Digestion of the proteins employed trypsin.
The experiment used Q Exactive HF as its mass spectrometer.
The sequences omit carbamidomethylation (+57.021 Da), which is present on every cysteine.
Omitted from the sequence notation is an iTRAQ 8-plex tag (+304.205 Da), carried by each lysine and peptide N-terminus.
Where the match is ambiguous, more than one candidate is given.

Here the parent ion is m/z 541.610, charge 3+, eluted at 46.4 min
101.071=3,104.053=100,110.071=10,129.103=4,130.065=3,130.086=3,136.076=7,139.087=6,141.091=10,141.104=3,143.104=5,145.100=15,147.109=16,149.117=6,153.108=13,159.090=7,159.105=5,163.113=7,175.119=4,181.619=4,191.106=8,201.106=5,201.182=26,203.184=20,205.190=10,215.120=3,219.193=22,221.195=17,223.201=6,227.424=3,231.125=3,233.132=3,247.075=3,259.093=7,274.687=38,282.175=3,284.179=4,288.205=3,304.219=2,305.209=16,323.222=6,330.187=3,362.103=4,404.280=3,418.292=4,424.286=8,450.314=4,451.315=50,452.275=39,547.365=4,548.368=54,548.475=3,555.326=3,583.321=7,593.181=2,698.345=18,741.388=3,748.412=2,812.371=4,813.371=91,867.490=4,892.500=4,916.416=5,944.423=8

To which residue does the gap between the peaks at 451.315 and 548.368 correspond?
The gap amounts to 97.053; the matching residue is proline (P) at residue mass 97.053.

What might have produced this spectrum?
  FMDDMMPK	99%

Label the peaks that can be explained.
imm M = 104.053, int MD = 247.075, y2^2+ = 274.687, tag ion = 305.209, a1 = 424.286, y1 = 451.315, b1 = 452.275, y2 = 548.368, a2 = 555.326, b2 = 583.321, b3 = 698.345, b4 = 813.371

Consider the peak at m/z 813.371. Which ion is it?
m/z 813.371 is b4: the first 4 residues (FMDD), charge 1+.

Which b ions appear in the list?
b1, b2, b3 and b4.

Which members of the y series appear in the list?
y1 and y2.